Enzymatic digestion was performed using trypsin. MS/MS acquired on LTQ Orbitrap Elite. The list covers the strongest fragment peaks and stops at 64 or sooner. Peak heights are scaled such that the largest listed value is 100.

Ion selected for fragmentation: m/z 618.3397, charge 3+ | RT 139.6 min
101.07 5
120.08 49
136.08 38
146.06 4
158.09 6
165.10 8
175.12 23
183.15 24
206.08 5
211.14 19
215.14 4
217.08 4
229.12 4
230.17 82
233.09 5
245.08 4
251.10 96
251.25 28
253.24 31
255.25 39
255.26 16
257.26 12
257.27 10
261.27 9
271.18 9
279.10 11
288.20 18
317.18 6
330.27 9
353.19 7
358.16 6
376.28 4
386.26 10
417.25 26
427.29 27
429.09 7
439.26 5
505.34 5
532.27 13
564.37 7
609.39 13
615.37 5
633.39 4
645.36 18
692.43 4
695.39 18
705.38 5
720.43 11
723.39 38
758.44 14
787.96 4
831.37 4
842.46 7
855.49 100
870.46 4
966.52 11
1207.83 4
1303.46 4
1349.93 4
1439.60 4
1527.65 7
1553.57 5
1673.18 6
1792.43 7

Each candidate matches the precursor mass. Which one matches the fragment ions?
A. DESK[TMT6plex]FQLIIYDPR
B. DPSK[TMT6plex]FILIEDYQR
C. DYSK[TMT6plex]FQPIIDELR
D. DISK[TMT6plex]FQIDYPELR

The answer is C.

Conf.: near certain, 99%
Assignments: imm. Q at 101.07; imm. F at 120.08; imm. Y at 136.08; y1-NH3 at 158.09; y1 at 175.12; internal PI-CO at 183.15; internal PI at 211.14; internal DE-CO at 217.08; internal ID at 229.12; tag ion at 230.17; internal DE at 245.08; a2 at 251.10; y2-NH3 at 271.18; b2 at 279.10; y2 at 288.20; b4-H2O++ at 353.19; internal IDE at 358.16; y3 at 417.25; internal PIID at 439.26; internal K[TMT6plex]F at 505.34; y4 at 532.27; internal K[TMT6plex]FQ at 633.39; y5 at 645.36; a4 at 695.39; b4-H2O at 705.38; internal SK[TMT6plex]FQ at 720.43; b4 at 723.39; y6 at 758.44; y11++ at 787.96; a5 at 842.46; y7 at 855.49; b5 at 870.46; y8-NH3 at 966.52